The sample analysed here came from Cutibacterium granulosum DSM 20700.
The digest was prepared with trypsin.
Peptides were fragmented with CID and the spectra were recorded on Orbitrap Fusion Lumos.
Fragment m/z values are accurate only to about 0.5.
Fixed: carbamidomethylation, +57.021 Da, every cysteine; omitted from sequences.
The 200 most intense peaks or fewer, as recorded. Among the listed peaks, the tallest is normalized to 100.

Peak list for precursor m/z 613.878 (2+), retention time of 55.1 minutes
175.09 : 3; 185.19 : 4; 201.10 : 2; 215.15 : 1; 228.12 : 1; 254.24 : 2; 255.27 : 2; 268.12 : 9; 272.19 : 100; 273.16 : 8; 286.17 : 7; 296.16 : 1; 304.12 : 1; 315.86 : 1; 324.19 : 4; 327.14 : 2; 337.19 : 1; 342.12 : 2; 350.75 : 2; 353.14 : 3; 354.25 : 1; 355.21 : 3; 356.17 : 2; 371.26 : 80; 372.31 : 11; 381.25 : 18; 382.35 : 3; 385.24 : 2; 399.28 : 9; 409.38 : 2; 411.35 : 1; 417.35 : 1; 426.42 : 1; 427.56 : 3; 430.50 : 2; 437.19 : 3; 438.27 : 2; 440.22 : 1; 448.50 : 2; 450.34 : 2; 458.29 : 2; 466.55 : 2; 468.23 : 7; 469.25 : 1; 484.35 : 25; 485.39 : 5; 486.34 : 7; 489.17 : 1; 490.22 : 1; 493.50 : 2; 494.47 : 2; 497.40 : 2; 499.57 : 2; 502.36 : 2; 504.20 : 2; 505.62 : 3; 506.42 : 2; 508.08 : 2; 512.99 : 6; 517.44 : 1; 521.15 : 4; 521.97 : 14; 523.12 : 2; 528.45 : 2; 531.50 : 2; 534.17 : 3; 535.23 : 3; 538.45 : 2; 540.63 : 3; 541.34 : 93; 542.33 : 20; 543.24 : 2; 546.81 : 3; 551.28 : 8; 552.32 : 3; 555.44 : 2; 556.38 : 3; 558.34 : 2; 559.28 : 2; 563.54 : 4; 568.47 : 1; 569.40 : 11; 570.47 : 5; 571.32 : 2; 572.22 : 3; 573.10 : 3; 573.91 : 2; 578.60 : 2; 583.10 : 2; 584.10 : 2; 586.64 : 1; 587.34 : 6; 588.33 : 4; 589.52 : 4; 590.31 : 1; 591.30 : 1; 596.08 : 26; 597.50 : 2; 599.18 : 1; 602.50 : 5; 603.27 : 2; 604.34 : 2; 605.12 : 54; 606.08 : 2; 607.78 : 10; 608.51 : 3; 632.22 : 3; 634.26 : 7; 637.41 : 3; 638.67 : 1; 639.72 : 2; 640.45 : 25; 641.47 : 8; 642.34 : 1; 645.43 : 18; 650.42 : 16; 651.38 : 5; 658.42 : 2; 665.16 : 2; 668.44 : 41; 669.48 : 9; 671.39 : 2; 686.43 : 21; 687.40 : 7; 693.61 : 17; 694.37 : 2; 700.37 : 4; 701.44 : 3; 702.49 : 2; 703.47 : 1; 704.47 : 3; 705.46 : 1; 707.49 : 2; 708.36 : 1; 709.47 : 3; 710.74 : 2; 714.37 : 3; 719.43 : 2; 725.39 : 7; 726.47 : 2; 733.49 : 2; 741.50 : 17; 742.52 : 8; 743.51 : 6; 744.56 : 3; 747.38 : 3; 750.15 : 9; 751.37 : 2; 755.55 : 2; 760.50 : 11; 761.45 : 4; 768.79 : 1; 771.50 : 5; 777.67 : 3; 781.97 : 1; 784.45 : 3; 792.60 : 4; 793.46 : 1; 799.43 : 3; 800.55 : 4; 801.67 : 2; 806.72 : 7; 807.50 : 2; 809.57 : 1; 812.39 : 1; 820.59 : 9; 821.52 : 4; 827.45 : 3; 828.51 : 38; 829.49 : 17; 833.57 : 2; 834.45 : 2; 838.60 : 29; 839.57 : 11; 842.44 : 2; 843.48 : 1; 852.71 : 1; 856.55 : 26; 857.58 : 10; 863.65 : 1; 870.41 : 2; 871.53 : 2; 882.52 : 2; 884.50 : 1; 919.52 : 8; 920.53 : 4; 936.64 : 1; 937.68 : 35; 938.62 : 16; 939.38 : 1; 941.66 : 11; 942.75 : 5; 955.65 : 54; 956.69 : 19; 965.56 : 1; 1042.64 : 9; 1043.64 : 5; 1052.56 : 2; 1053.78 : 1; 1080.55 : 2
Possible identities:
#1 ALTISTVGLVPR | firm
PTMs: none
Elemental formula: C55H99N15O16
Theoretical neutral mass: 1225.7394 Da
Bonds covered: 10 of 11
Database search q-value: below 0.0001
Measured neutral mass: 1225.741 Da
Order not fixed by the main ion series: A1-L2
Fragment matches:
y1 +R 175.09
y2 +P 272.19
y3 +V 371.26
y4 +L 484.35
y5 +G 541.34
y6 +V 640.45
y7 +T 741.50
y8 +S 828.51
y9 +I 941.66
y10 +T 1042.64
y10++ 521.97
b2 +AL 185.19
b3 +T 286.17
b4 +I 399.28
b5 +S 486.34
b6 +T 587.34
b7 +V 686.43
b9 +GL 856.55
b10 +V 955.65
b3-H2O 268.12
b4-H2O 381.25
b5-H2O 468.23
b6-H2O 569.40
b7-H2O 668.44
b8-H2O 725.39
b9-H2O 838.60
b10-H2O 937.68
parent-H2O++ 605.12
y3 isotope 372.31
b4-H2O isotope 382.35
b5-H2O isotope 469.25
y4 isotope 485.39
y5 isotope 542.33
b6-H2O isotope 570.47
y6 isotope 641.47
b7-H2O isotope 669.48
b7 isotope 687.40
b8-H2O isotope 726.47
y7 isotope 742.52
y8 isotope 829.49
b9-H2O isotope 839.57
b9 isotope 857.58
b10-H2O isotope 938.62
y9 isotope 942.75
b10 isotope 956.69
y10 isotope 1043.64